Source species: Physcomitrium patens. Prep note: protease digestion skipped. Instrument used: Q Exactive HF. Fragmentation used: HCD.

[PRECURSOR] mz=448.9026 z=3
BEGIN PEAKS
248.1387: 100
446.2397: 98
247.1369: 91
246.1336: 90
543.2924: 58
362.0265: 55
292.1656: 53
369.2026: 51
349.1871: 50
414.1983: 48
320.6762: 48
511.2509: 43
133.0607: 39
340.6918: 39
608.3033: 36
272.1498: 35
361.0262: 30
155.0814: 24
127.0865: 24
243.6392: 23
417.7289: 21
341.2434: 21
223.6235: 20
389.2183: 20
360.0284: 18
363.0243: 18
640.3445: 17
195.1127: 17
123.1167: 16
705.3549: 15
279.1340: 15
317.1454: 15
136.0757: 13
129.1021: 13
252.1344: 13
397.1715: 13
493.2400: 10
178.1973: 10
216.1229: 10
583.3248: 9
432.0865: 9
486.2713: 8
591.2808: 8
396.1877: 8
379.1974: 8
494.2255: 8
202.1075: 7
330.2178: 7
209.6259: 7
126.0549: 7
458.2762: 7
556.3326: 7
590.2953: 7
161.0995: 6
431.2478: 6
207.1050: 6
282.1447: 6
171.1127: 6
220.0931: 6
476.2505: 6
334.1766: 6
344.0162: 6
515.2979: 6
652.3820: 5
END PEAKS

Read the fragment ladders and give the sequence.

Precursor at m/z 448.9026 and 3+, hence neutral mass 1343.686 Da.

y series, C-terminal residue first, counted from water plus a proton (19.018):
y1 133.0607: +114.0429 = N
y2 220.0931: +87.0324 = S
y3 317.1454: +97.0523 = P
y4 414.1983: +97.0529 = P
y5 511.2509: +97.0526 = P
y6 608.3033: +97.0524 = P
y7 705.3549: +97.0516 = P
From the final y ion to the full peptide (MH+): 639.34 = an unread stretch

Stepping through the b ions from the N-terminus, beginning from a proton (1.007):
b2 155.0814: +154.0741 = a gap (could be G + P, in either order)
b3 252.1344: +97.0530 = P
b4 349.1871: +97.0527 = P
b5 446.2397: +97.0526 = P
b6 543.2924: +97.0527 = P
b7 640.3445: +97.0521 = P

That gives [154.0741 Da]PPPPPPPPPPSN; these steps do not settle the rest.

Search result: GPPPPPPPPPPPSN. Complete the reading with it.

Gap 154.0741 -> GP (154.074)
Its calculated mass is 1343.687 Da, and the precursor gives 1343.686.

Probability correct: 0.99
What each peak is:
m/z 446.2397: b5
m/z 543.2924: b6
m/z 292.1656: int. PPP
m/z 349.1871: b4
m/z 414.1983: y4
m/z 511.2509: y5
m/z 133.0607: y1
m/z 608.3033: y6
m/z 155.0814: b2
m/z 127.0865: a2
m/z 389.2183: int. PPPP
m/z 640.3445: b7
m/z 705.3549: y7
m/z 317.1454: y3
m/z 252.1344: b3
m/z 397.1715: y4-NH3
m/z 493.2400: y5-H2O
m/z 583.3248: int. PPPPPP
m/z 486.2713: int. PPPPP
m/z 591.2808: y6-NH3
m/z 396.1877: y4-H2O
m/z 379.1974: int. PPPS
m/z 494.2255: y5-NH3
m/z 590.2953: y6-H2O
m/z 282.1447: int. PPS
m/z 220.0931: y2
m/z 476.2505: int. PPPPS
m/z 515.2979: a6